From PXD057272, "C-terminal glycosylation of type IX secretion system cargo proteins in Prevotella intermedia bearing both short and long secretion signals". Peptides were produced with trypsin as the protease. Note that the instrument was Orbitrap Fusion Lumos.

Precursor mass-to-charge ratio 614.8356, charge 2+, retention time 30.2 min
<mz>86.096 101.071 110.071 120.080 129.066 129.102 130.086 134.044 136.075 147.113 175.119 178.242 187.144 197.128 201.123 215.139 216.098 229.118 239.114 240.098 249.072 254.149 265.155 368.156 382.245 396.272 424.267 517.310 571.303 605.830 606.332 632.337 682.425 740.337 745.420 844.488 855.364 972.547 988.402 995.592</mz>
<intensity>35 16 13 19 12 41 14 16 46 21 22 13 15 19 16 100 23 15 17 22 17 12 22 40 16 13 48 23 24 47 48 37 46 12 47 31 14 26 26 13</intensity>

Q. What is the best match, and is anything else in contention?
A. QQQVIDQLTR
Chance of being right: 99%

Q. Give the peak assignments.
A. 86.096 L/I immonium; 101.071 a(1); 175.119 y(1); 239.114 b(2)-H2O; 240.098 b(2)-NH3; 368.156 b(3)-NH3; 517.310 y(4); 605.830 parent-H2O 2+; 606.332 parent-H2O 2+ iso1; 632.337 y(5); 745.420 y(6); 844.488 y(7); 972.547 y(8)

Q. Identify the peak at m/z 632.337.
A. m/z 632.337 is assigned as y(5), that is, the last 5 residues (DQLTR), charge 1+.

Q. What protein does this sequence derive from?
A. 23S rRNA (Uracil(1939)-C(5))-methyltransferase RlmD (CUB97_00835, A0A2M8M6V5), residues 100 to 109 (shared; other genes: 13).